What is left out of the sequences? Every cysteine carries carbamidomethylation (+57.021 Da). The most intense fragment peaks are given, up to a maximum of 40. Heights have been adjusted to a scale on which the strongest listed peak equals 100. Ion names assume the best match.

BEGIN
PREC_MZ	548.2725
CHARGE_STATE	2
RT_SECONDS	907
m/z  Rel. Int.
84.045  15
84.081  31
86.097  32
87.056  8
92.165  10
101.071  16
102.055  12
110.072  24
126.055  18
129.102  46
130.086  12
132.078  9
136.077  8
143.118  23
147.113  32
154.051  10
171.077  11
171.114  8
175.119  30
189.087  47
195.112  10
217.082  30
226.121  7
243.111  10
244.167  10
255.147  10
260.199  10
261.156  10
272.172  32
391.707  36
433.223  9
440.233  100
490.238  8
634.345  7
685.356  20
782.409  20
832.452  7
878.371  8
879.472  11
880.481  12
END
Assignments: 147.11 [y1 +K]; 685.36 [y7]; 782.41 [y8 +P]; 391.71 [y8 2+]; 440.23 [y9 2+ +P]; 217.08 [b2 +SE]; 129.10 [y1-H2O]; 130.09 [y1-NH3]; 189.09 [a2]; 195.11 [int PP]; 226.12 [int PAG]; 84.05 [E-H2O immonium]; 84.08 [K-NH3 immonium]; 102.06 [E immonium]
Possible sequences:
1) SEPPPAGPSEK, probability 0.90
Formula: C47H74N12O18
Precursor mass error: +5.5 ppm
Bonds covered: 4 of 10
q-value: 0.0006
Protein match: SH3 and multiple ankyrin repeat domains protein 1 (Shank1, D3YZU1)
Taxon: Mus musculus
Order not shown by the fragments: S1-E2, P5-E10

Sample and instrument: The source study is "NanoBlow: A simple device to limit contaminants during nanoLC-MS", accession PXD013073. Sample from Mus musculus. Sample conditions: material: brain tryptic digest; dose: 100 ng peptide injected. Protease used: trypsin. The instrument was Q Exactive, and the fragmentation method was HCD.